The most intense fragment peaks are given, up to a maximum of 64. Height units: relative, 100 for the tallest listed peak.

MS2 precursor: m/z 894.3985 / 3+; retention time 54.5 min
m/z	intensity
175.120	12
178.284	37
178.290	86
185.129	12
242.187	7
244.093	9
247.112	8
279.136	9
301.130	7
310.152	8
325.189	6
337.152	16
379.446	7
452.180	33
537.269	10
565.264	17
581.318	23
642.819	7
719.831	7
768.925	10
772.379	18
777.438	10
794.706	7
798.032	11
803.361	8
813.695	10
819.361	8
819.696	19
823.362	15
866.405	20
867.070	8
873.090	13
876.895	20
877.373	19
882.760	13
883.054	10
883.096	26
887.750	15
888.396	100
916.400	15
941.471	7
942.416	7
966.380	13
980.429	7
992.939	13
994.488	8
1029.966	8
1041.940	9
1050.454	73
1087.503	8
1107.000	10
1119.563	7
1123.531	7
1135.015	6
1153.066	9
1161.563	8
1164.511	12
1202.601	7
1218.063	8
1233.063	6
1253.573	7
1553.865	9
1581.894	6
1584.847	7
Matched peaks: y1+ +R (175.120), y5+ (581.318), y9+ (994.488), y10+ +E (1123.531), y14++ (803.361), y15++ +F (876.895), y16++ +M (942.416), y17++ +T (992.939), y18++ +D (1050.454), y19++ +I (1107.000), y20++ +D (1164.511), y21+++ +Q (819.361), y18-NH3++ (1041.940), b3-NH3+ (337.152), b4-NH3+ (452.180), b5-NH3+ (565.264), parent-H2O+++ (888.396), internal TAH (310.152), y21+++ 13C (819.696)
Ranked matches:
1. QPQDIDTMFTFSM[Oxidation]EGNNQPTAHR, secure, 99%
PTMs: oxidation on M13
Molecular formula: C112H169N33O40S2
Mass error: +3.4 ppm
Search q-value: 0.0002
Order not shown by the fragments: Q1-P2, T10-M13, G15-Q18, P19-H22

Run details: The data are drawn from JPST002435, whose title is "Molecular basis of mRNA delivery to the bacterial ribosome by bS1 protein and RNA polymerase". The sample comes from Escherichia coli. The sample: fraction: peptide SEC fraction 8. The protease here was trypsin. MS2 spectra: HCD, acquired on Orbitrap Fusion Lumos.